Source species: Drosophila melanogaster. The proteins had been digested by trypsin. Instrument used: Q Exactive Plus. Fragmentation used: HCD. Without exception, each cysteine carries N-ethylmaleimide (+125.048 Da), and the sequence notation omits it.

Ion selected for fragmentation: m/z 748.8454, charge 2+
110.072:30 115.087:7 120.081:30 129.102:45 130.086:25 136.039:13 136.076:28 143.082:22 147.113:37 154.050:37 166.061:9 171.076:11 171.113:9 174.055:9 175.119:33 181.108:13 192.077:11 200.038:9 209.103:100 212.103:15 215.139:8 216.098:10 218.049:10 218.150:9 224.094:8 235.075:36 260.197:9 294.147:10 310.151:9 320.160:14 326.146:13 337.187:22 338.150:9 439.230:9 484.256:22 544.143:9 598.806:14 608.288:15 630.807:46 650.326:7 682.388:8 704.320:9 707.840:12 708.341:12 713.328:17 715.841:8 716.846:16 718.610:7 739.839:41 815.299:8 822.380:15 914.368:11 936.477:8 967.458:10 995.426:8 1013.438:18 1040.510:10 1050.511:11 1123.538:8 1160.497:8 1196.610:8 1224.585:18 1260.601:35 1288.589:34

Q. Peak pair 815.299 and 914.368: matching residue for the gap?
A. The observed gap, 99.069, agrees with the residue mass of valine (V), 99.068.

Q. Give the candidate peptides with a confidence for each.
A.
1. AHTM(ox)NEDVVFW(kyn)K - 90%

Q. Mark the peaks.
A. 209.103 b2, 129.102 y1-H2O, 739.839 precursor-H2O^2, 147.113 y1, 1288.589 y10, 120.081 imm. F, 110.072 imm. H, 130.086 y1-NH3, 337.187 y2, 484.256 y3, 1013.438 b9, 1224.585 y10-CH4SO, 713.328 y11^2, 716.846 precursor-CH4SO^2, 320.160 y2-NH3, 181.108 a2, 914.368 b8, 1040.510 y8, 310.151 b3, 338.150 int. FW(kyn), 704.320 y11-H2O^2, 815.299 b7, 682.388 y5, 995.426 b9-H2O, 1123.538 y9-CH4SO, 1160.497 b10

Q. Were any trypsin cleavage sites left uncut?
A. Missed sites: 0.